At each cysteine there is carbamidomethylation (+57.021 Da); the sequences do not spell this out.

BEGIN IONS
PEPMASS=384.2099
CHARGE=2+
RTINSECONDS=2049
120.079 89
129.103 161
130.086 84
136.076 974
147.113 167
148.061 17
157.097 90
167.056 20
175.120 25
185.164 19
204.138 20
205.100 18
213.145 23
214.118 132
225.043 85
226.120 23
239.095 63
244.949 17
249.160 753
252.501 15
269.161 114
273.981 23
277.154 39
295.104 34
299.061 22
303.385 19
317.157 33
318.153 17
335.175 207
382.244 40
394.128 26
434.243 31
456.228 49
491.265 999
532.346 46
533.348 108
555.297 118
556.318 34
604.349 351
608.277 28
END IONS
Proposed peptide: YLGVGMK (confidence 0.98)
Modifications: none
Calculated monoisotopic mass: 766.4047 Da
Precursor mass error: +0.7 ppm
Intensity explained: 78%
From protein: Dicarboxylate/tricarboxylate carrier (PF3D7_0823900, Q8IB73)
Protein's organism: Plasmodium falciparum
Measured neutral mass: 766.405 Da
Residues the ladder does not order: G5-M6
Peak identities:
129.10: y1-H2O
130.09: y1-NH3
136.08: immonium Y
147.11: y1
157.10: GV internal
214.12: GVG internal
249.16: a2
277.15: b2
335.18: y3
434.24: y4
491.27: y5
604.35: y6

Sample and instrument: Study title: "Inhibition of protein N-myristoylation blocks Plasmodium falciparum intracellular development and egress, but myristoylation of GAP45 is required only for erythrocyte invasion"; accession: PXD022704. The sample was taken from Plasmodium falciparum 3D7. The study tests how inhibiting N-myristoyltransferase with IMP-1002 during schizogony affects protein myristoylation in synchronized blood-stage Plasmodium falciparum. Parasites were metabolically labelled with the myristic acid analogue YnMyr for 11 hours (34 to 45 hours post-invasion) in the presence of IMP-1002 or DMSO. Labelled proteins were click-tagged, enriched on neutravidin and quantified label-free, with 3 biological replicates each injected 3 times. Experimental condition: strain: 3D7; material: schizont-stage parasites (saponin-lysed infected erythrocytes); treatment: vehicle (DMSO); time: 11 hours labelling, 34 to 45 hours post-invasion; medium: RPMI 1640 with Albumax II; extract: YnMyr-labelled proteins, neutravidin enriched. Digestion enzyme: trypsin. Which instrument? Q Exactive.